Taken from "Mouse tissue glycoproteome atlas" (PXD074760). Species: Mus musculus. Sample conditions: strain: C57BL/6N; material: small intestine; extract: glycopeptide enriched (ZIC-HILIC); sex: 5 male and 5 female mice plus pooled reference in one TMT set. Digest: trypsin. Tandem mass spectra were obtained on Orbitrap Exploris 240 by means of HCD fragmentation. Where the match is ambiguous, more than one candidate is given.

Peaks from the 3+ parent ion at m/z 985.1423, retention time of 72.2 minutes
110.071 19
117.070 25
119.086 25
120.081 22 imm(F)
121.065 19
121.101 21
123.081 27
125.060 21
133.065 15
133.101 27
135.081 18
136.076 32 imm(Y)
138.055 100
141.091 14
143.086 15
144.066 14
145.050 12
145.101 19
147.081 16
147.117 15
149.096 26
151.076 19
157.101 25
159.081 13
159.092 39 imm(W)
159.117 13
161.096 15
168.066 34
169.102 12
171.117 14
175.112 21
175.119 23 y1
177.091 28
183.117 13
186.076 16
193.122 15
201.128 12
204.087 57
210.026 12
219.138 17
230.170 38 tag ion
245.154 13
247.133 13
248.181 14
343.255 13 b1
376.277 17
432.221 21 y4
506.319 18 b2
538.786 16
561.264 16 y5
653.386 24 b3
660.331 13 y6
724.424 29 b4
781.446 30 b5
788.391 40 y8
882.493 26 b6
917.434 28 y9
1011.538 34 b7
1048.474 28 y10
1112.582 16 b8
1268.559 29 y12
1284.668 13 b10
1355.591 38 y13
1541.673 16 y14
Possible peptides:
  (tmt)-IYFAGTETATQWSGYMEGAVEAGER: 99%
Molecular formula: C128[13C]4H194N31[15N]O43S
Share of listed intensity explained: 41%
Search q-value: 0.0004
Organism: Mus musculus
Measured neutral mass: 2952.405 Da
Stretches of unproven order: A9-T10, G14-Y15, G18-A19, A22-E24